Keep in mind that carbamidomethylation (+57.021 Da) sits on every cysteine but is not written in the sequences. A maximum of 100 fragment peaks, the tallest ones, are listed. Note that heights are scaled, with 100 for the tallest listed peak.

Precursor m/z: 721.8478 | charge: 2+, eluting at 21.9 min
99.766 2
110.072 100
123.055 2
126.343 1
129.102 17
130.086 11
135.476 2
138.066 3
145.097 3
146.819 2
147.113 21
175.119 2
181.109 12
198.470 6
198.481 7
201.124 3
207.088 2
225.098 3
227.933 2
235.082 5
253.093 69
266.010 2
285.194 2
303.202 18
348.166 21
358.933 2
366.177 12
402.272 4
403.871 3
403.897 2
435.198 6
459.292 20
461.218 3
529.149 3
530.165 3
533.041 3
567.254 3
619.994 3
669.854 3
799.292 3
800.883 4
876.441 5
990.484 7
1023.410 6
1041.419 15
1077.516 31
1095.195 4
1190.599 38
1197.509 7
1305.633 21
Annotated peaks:
y1+ +K 147.113
y3+ +GV 303.202
y4+ +V 402.272
y5+ +G 459.292
y9+ 876.441
y10+ +N 990.484
y11+ +S 1077.516
y12+ +L 1190.599
y13+ +D 1305.633
b2+ +HD 253.093
b3+ +L 366.177
b5+ +SN 567.254
b10+ 1041.419
b12+ +VG 1197.509
y1-H2O+ 129.102
y1-NH3+ 130.086
y3-H2O+ 285.194
b2-H2O+ 235.082
b3-H2O+ 348.166
b4-H2O+ 435.198
b10-H2O+ 1023.410
a2+ 225.098
internal LS 201.124
imm H 110.072
Peptide candidates:
* HDLSNSNSEGVGVK, firm, 99%
Molecular formula: C58H95N19O24; Calculated mass: 1441.6797 Da; Bonds covered: 10 of 13; Protein: Ubiquitin-like modifier-activating enzyme 5 (G4VPP3); Organism: Schistosoma mansoni; Measured neutral mass: 1441.681 Da; Residues whose order the peaks leave open: S6-E9

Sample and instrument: Sample organism: Schistosoma mansoni. Sample conditions: material: esophageal fragment; time: adult, 45 days after mouse infection. For digestion, trypsin was used.